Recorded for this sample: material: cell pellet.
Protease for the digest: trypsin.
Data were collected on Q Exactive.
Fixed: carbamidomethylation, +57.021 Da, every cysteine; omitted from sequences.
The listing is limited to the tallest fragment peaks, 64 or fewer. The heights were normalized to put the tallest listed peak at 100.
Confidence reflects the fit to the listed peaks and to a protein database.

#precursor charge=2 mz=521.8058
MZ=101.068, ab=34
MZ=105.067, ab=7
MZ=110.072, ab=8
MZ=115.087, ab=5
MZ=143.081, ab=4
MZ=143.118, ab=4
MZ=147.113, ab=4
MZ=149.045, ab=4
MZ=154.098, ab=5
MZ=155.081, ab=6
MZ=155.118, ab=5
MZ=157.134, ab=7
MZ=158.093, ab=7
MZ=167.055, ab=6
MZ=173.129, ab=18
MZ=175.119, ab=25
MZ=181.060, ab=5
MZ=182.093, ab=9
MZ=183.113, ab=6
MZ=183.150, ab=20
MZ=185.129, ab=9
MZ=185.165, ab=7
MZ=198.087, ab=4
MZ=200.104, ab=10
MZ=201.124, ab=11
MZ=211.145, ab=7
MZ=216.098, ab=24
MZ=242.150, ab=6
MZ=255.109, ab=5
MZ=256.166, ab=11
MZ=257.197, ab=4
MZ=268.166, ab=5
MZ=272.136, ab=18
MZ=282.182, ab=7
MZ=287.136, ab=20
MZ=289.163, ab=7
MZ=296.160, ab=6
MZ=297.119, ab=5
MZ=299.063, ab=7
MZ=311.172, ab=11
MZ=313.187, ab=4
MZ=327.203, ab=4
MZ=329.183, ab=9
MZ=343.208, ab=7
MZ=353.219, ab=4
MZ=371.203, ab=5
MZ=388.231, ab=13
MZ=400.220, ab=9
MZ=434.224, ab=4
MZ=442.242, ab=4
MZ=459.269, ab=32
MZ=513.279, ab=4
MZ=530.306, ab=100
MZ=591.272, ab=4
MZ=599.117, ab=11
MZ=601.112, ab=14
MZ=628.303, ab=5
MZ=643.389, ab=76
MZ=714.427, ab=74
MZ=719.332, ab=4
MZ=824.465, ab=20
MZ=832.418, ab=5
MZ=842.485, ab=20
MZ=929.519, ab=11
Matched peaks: 175.119 y1 +R; 289.163 y2 +N; 388.231 y3 +V; 459.269 y4 +A; 530.306 y5 +A; 643.389 y6 +I; 714.427 y7 +A; 842.485 y8 +Q; 929.519 y9 +S; 201.124 b2 +LS; 329.183 b3 +Q; 400.220 b4 +A; 158.093 y1-NH3; 272.136 y2-NH3; 371.203 y3-NH3; 442.242 y4-NH3; 513.279 y5-NH3; 183.113 b2-H2O; 311.172 b3-H2O; 173.129 a2; 115.087 int(AA-CO); 143.081 int(AA); 157.134 int(AI-CO); 185.129 int(AI); 198.087 int(SQ-H2O); 200.104 int(QA); 216.098 int(SQ); 242.150 int(AAV); 256.166 int(AIA); 287.136 int(SQA); 313.187 int(QAI); 327.203 int(AIAA)
Best hit: LSQAIAAVNR
Est. probability: 99%
Calculated monoisotopic mass: 1041.5931 Da; Precursor mass error: +3.8 ppm; Share of listed intensity explained: 70%; Bonds covered: 9 of 9; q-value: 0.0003; From protein: Uncharacterized protein (HMPREF9195_00429, A0AA87NTM1); Residues: 68-77